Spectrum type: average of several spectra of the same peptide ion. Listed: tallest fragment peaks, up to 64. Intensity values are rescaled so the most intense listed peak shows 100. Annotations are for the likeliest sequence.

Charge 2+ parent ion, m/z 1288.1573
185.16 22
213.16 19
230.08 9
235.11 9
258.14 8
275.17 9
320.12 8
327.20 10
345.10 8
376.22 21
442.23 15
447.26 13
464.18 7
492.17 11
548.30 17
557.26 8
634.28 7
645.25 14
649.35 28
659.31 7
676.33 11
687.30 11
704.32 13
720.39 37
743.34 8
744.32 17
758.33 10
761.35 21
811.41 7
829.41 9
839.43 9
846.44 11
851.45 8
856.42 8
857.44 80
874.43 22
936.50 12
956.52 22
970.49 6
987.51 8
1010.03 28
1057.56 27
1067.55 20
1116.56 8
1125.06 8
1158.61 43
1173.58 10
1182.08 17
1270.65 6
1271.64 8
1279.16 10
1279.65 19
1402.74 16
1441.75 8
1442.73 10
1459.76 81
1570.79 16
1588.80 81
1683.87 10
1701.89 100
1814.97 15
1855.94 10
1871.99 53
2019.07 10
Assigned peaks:
m/z 275.17: y2
m/z 376.22: y3
m/z 447.26: y4
m/z 548.30: y5
m/z 649.35: y6
m/z 720.39: y7
m/z 857.44: y8
m/z 956.52: y9
m/z 1057.56: y10
m/z 1158.61: y11
m/z 1402.74: y13
m/z 1459.76: y14
m/z 1588.80: y15
m/z 1701.89: y16
m/z 851.45: y16++
m/z 1814.97: y17
m/z 1871.99: y18
m/z 936.50: y18++
m/z 2019.07: y19
m/z 1010.03: y19++
m/z 1067.55: y20++
m/z 1125.06: y21++
m/z 1182.08: y22++
m/z 213.16: b2
m/z 327.20: b3
m/z 442.23: b4
m/z 557.26: b5
m/z 704.32: b6
m/z 761.35: b7
m/z 874.43: b8
m/z 987.51: b9
m/z 1116.56: b10
m/z 1173.58: b11
m/z 1855.94: b17
m/z 258.14: y2-NH3
m/z 1271.64: y12-H2O
m/z 1441.75: y14-H2O
m/z 1442.73: y14-NH3
m/z 1570.79: y15-H2O
m/z 1683.87: y16-H2O
m/z 687.30: b6-NH3
m/z 743.34: b7-H2O
m/z 744.32: b7-NH3
m/z 856.42: b8-H2O
m/z 970.49: b9-NH3
m/z 185.16: a2
m/z 676.33: a6
m/z 846.44: a8
m/z 1279.16: parent-H2O++
m/z 1279.65: parent-NH3++
m/z 230.08: int. ND
m/z 320.12: int. N[Deamidated]FG
m/z 345.10: int. NDN[Deamidated]
m/z 492.17: int. NDN[Deamidated]F
Leading candidate: VINDN[Deamidated]FGIIEGLMTTVHATTATQK
How sure: high, 99%
Could also be: none found
Modifications: deamidation on N5
Formula: C112H183N29O38S
Monoisotopic mass: 2574.3000 Da
Bond coverage: 20 of 23
Organism: Escherichia coli

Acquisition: Sample species: Escherichia coli. The experiment used HCD for fragmentation.